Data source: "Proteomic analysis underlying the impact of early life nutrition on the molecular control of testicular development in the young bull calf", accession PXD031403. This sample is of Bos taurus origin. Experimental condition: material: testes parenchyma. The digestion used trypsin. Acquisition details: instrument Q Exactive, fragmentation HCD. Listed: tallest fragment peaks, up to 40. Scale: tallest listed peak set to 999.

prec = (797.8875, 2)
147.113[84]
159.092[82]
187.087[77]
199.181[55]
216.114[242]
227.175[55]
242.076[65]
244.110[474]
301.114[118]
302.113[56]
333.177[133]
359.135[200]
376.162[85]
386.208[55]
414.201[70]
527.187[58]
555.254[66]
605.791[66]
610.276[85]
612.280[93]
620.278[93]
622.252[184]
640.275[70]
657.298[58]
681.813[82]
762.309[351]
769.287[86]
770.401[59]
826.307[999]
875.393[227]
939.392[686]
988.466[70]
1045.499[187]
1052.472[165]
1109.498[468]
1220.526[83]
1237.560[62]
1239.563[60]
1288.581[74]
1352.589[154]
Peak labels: 1239.563 = y10, 620.278 = y10^2, 227.175 = b2, 1045.499 = b9, 199.181 = a2
Ranked matches:
1. LLEPVVC[Carbamidomethyl]M[Oxidation]SDM[Oxidation]LR (0.90)
Elemental formula: C66H115N17O22S3
Mass error: +2.5 ppm
Cleavages seen: 3 of 12
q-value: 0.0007
Order not fixed by the main ion series: P4-S9, D10-R13